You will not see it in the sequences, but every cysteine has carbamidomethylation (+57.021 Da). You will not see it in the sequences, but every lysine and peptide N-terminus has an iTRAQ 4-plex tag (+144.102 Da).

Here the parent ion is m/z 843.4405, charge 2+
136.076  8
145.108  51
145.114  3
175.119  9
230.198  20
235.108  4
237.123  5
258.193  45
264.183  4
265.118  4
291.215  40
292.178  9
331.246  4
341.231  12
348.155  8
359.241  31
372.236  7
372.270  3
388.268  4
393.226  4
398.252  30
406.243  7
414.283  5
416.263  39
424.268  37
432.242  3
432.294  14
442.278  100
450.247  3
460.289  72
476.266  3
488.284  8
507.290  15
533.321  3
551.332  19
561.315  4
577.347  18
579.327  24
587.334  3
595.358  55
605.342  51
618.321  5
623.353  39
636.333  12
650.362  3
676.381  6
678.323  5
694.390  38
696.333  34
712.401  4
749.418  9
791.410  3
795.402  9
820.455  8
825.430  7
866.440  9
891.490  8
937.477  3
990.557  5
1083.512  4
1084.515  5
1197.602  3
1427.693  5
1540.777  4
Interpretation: FTTSDVAAIETDK (99%)
Mods: only the fixed ones
Formula: C68[13C]6H120N16[15N]2O26
Monoisotopic mass: 1684.8763 Da
Mass error: -5.9 ppm
Intensity explained: 24%
Bonds covered: 10 of 12
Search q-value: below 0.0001
Protein match: Hexokinase-1 (Hk1, P17710)
Species: Mus musculus
Measured neutral mass: 1684.866 Da
Residues the ladder does not order: T3-D5
Marked peaks:
| m/z | ion |
|---|---|
| 145.108 | whole tag |
| 264.183 | a1 |
| 291.215 | y1 |
| 292.178 | b1 |
| 393.226 | b2 |
| 406.243 | y2 |
| 476.266 | b3-H2O |
| 507.290 | y3 |
| 618.321 | y4-H2O |
| 636.333 | y4 |
| 678.323 | b5-H2O |
| 696.333 | b5 |
| 749.418 | y5 |
| 795.402 | b6 |
| 820.455 | y6 |
| 866.440 | b7 |
| 891.490 | y7 |
| 937.477 | b8 |
| 990.557 | y8 |

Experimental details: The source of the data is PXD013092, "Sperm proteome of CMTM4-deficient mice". Sample origin: Mus musculus. The digesting enzyme was trypsin. The instrument was Q Exactive.